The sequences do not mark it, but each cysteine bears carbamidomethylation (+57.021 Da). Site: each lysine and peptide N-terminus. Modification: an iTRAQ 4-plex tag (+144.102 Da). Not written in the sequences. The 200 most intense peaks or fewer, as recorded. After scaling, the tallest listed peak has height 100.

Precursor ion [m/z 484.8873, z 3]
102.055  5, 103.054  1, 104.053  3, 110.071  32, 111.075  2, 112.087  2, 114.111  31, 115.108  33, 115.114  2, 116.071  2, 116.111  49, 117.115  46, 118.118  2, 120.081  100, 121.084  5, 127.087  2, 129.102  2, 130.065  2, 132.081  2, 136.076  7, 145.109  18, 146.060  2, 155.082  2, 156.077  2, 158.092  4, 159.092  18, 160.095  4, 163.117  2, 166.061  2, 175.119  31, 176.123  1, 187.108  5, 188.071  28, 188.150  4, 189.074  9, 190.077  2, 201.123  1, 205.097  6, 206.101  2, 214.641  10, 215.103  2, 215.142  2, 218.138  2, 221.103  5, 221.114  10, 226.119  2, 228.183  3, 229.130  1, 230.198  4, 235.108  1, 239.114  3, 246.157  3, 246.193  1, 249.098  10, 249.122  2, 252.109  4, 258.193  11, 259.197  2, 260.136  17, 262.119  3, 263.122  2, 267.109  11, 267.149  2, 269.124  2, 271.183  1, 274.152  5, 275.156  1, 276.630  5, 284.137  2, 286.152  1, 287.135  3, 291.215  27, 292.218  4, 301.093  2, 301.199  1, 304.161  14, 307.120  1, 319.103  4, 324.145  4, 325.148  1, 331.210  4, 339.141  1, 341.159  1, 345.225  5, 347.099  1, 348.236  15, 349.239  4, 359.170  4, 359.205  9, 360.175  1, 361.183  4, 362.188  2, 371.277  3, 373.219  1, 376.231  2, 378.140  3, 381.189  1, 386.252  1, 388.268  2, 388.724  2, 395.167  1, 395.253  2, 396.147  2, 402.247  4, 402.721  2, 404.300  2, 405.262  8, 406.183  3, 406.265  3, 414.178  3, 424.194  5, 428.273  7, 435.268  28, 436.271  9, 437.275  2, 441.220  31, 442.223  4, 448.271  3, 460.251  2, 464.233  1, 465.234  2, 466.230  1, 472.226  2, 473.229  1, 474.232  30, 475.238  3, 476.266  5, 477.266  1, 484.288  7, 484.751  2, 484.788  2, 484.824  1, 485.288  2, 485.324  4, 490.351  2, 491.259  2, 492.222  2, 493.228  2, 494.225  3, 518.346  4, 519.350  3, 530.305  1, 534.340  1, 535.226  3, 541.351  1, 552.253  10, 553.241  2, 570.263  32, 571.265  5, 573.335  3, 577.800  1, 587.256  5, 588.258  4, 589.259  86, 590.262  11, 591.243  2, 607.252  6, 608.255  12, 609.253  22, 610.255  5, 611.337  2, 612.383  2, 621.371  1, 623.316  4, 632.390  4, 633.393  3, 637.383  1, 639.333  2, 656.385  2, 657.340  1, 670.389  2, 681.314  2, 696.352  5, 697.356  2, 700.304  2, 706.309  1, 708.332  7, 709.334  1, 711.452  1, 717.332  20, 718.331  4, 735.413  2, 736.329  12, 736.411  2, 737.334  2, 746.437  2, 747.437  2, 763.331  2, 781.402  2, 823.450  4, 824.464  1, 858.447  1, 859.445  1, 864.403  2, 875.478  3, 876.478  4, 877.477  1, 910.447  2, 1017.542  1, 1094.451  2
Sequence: DVDDFFEHER (99%)
PTMs: only the fixed ones
Molecular formula: C61[13C]3H89N16[15N]O22
Monoisotopic mass: 1451.6439 Da
Mass error: -2.6 ppm
Explained intensity: 58%
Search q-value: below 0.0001
Observed mass: 1451.640 Da
What each peak is: E immonium (102.06), H immonium (110.07), H immonium isotope (111.08), R-NH3 immonium (112.09), reporter (114.11), reporter (115.11), reporter (115.11), reporter (116.11), reporter (117.12), reporter isotope (118.12), F immonium (120.08), F immonium isotope (121.08), intact tag (145.11), y1-NH3 (158.09), y1 (175.12), y1 isotope (176.12), int VD-CO (187.11), int VD (215.10), y3 2+ (221.11), int EH-CO (239.11), int EH-H2O (249.10), b1 (260.14), int EH (267.11), y4-H2O 2+ (276.63), y2-H2O (286.15), y2-NH3 (287.14), y2 (304.16), a2 (331.21), y5 2+ (359.17), b2 (359.21), int FEH (414.18), y3-NH3 (424.19), y3 (441.22), y3 isotope (442.22), b3 (474.23), b3 isotope (475.24), y4-H2O (552.25), y4-NH3 (553.24), y4 (570.26), y4 isotope (571.27), b4 (589.26), b4 isotope (590.26), y5-NH3 (700.30), a5 (708.33), a5 isotope (709.33), y5 (717.33), y5 isotope (718.33), b5 (736.33), b5 isotope (737.33), y6 (864.40), y8 (1094.45)

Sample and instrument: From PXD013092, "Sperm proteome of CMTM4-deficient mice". Source organism: Mus musculus. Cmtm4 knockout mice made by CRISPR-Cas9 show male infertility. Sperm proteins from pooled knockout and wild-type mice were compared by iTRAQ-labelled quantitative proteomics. Digestion protease: trypsin. The instrument in this experiment was Q Exactive.